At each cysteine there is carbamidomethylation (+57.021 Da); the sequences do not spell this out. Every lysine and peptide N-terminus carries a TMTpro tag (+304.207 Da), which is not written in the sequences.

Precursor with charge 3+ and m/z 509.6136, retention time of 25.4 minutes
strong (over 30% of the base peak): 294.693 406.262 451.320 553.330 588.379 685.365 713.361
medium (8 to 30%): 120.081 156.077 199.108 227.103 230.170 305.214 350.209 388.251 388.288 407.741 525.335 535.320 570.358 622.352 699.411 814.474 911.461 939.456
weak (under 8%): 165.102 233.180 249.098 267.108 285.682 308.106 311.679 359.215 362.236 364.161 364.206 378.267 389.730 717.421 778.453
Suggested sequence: TFCPEHK (prob. 99%)
PTMs: only the fixed ones
Formula: C56[13C]14H109N13[15N]4O18S
Theoretical neutral mass: 1525.8208 Da
Precursor error: -1.2 ppm
Share of listed intensity explained: 83%
Cleavages seen: 6 of 6
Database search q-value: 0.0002
Source protein: Fatty acid synthase (Fasn, P12785)
Position in protein: 1873-1879
Measured neutral mass: 1525.819 Da
Annotated peaks:
mz,ion
120.081,immonium F
199.108,int(PE-CO)
227.103,int(PE)
249.098,int(EH-H2O)
267.108,int(EH)
294.693,y2++
305.214,intact tag
308.106,int(FC)
350.209,y3-H2O++
359.215,y3++
364.161,int(PEH)
378.267,a1+
406.262,b1+
407.741,y4++
451.320,y1+
525.335,a2+
535.320,b2-H2O+
553.330,b2+
588.379,y2+
685.365,a3+
699.411,y3-H2O+
713.361,b3+
717.421,y3+
814.474,y4+
911.461,a5+
939.456,b5+

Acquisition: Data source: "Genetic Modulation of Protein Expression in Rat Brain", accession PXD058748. Sample species: Rattus norvegicus. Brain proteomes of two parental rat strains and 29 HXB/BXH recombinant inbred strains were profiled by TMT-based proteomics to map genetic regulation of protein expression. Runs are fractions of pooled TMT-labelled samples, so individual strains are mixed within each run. Protein cleavage by trypsin. Spectra were acquired by HCD fragmentation; the instrument was Orbitrap Fusion.